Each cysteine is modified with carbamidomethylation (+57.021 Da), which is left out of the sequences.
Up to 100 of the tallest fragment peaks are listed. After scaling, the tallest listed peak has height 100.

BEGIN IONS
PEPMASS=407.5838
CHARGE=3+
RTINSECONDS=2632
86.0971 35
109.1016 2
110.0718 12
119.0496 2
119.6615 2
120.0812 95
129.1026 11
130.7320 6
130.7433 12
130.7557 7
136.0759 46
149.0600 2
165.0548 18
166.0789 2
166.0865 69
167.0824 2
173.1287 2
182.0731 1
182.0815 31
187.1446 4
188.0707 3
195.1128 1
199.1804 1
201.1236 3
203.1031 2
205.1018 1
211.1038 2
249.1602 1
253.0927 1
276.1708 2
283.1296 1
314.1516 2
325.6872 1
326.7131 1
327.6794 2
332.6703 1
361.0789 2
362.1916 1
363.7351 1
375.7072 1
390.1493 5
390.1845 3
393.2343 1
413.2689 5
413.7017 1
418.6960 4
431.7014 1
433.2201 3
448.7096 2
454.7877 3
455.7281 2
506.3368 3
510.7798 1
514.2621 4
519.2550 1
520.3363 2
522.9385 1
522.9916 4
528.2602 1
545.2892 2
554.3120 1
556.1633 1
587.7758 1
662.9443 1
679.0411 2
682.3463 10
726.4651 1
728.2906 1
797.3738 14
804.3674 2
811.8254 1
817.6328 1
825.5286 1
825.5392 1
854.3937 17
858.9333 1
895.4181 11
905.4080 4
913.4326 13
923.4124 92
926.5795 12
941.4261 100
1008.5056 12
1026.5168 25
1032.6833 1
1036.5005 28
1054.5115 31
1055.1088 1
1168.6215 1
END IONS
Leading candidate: RKLKEAVTLY [90%]
Molecular formula: C56H97N15O15; Explained intensity: 17%; Organism: Homo sapiens; Stretches of unproven order: R1-A6
Assignments:
182.0815,y1
726.4651,b6
363.7351,b6 2+
825.5286,b7
413.2689,b7 2+
926.5795,b8
520.3363,b9 2+
454.7877,b8-H2O 2+
86.0971,L/I immonium
136.0759,Y immonium
Probably mixed in: RKMEHDGSLF [z=3] - y1 166.0865, b4 545.2892, b5 682.3463, b6 797.3738, b7 854.3937, b8 941.4261, b9 1054.5115

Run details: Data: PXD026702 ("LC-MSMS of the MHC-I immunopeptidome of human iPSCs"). Sample source (organism): Homo sapiens. No protease digestion was performed before the peptides were measured. For these measurements the instrument was Q Exactive HF.